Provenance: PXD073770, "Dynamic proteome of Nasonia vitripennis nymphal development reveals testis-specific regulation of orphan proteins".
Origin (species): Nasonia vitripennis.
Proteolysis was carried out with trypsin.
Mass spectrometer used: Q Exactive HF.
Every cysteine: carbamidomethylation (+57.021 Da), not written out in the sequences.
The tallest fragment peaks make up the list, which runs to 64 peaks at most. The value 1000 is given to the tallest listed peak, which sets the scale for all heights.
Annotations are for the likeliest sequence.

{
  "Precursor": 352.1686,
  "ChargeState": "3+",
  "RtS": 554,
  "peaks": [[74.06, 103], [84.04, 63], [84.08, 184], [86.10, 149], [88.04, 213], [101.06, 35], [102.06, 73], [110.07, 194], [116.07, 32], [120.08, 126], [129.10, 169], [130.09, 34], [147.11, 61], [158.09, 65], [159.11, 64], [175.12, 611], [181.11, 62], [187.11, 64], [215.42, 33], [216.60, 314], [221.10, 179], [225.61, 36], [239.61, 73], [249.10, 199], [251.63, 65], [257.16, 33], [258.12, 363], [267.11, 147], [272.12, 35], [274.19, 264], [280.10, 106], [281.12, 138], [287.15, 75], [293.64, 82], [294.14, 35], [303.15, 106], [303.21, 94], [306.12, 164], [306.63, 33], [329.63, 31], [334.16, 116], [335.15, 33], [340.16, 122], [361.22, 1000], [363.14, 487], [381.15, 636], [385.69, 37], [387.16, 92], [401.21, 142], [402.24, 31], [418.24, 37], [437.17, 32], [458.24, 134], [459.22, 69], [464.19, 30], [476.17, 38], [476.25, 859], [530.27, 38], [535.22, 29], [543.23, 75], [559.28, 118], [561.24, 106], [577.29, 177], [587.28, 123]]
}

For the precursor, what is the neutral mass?
A neutral mass of 1053.484 Da follows from (m/z − 1.00728) × 3.

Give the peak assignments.
- y1 +R, 175.12
- y2 +V, 274.19
- y3 +S, 361.22
- y3^2+, 181.11
- y4 +D, 476.25
- y5 +T, 577.29
- b2 +EH, 267.11
- b4 +GG, 381.15
- b5^2+ +P, 239.61
- y1-NH3, 158.09
- y2-NH3, 257.16
- y4-H2O, 458.24
- y4-NH3, 459.22
- y5-H2O, 559.28
- y8-H2O^2+, 385.69
- b2-H2O, 249.10
- b3-H2O, 306.12
- b4-H2O, 363.14
- b6-H2O, 561.24
- b6-H2O^2+, 281.12
- a1, 102.06
- internal SV-CO, 159.11
- internal SV, 187.11
- imm T, 74.06
- imm E-H2O, 84.04
- imm D, 88.04
- imm H, 110.07

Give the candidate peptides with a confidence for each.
{"EHGGPTDSVR": "99%"}

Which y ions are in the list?
y1, y2, y3, y4 and y5.